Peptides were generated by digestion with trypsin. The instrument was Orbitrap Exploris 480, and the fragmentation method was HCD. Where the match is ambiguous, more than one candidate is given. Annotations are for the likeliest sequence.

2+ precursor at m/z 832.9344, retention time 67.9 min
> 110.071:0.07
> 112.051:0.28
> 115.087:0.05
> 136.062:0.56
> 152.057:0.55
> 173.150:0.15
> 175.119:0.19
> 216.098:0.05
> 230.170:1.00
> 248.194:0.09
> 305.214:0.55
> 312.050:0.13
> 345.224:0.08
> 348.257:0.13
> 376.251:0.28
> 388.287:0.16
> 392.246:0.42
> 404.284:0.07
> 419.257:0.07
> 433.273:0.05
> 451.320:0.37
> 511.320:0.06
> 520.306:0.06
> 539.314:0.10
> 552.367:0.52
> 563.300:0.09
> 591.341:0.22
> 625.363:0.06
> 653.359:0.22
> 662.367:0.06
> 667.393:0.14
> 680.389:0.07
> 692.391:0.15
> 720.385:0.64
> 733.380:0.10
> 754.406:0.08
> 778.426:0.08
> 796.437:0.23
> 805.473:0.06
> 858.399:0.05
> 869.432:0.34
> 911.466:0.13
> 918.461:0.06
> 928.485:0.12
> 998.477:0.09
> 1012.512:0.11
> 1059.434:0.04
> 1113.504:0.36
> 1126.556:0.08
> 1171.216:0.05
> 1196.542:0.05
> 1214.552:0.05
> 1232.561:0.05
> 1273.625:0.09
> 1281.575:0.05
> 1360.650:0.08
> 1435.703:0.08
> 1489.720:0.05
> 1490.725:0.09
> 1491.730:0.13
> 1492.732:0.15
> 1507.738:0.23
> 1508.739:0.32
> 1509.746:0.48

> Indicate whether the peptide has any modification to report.
Yes - a TMTpro tag on the N-terminus and a TMTpro tag on K9.

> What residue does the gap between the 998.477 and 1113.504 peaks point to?
A difference of 115.027 is observed; it matches aspartate (D), residue mass 115.027.

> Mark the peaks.
y1 = 451.320; y2 = 552.367; y3 = 667.393; y4 = 796.437; y5 = 911.466; y6 = 1012.512; y7 = 1126.556; y8 = 1273.625; b1 = 392.246; b2 = 539.314; b3 = 653.359; b4 = 754.406; b5 = 869.432; b6 = 998.477; b7 = 1113.504; b8 = 1214.552; y4-H2O = 778.426; b8-H2O = 1196.542; a2 = 511.320; a3 = 625.363; cleaved tag = 305.214

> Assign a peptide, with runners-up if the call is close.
{"[TMTpro]-SFNTDEDTK[TMTpro]": "99%"}

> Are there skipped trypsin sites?
Missed cleavages: none.

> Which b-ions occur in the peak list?
b1, b2, b3, b4, b5, b6, b7 and b8.